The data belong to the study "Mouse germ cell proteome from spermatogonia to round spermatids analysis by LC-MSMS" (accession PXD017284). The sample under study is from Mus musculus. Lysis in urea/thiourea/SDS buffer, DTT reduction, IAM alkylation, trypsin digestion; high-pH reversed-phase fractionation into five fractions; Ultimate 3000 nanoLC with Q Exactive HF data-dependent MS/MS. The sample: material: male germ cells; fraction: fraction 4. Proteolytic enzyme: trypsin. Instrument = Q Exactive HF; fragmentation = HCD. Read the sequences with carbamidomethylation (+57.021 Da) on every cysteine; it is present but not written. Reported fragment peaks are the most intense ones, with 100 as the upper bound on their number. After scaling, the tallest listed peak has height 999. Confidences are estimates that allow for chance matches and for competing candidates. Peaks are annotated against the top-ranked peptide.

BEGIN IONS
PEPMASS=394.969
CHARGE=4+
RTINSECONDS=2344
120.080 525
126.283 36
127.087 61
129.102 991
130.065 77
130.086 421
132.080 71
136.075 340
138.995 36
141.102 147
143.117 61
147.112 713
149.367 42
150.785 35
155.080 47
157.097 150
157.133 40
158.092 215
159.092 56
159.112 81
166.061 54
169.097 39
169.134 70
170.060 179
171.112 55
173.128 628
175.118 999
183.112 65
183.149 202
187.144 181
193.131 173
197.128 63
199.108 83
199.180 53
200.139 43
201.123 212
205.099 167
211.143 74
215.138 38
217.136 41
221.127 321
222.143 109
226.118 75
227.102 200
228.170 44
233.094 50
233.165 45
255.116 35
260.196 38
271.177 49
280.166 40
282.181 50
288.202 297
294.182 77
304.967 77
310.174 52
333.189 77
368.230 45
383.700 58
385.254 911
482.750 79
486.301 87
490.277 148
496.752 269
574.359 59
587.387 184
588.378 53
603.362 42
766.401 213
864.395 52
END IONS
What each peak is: 175.118 is y1 +R; 288.202 is y2 +L; 385.254 is y3 +P; 193.131 is y3 2+; 486.301 is y4 +T; 766.401 is b6; 383.700 is b6 2+; 496.752 is b8 2+ +PE; 158.092 is y1-NH3; 271.177 is y2-NH3; 368.230 is y3-NH3; 226.118 is b2-NH3
Putative peptide: KNLCIHPEVTPLR [0.99]
Formula: C69H117N21O19S | Calculated mass: 1575.8555 Da | Backbone bonds with an ion: 6 of 12 | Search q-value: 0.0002 | From protein: General transcription and DNA repair factor IIH helicase subunit XPD (Ercc2, O08811) | Taxon: Mus musculus | Neutral mass: 1575.847 Da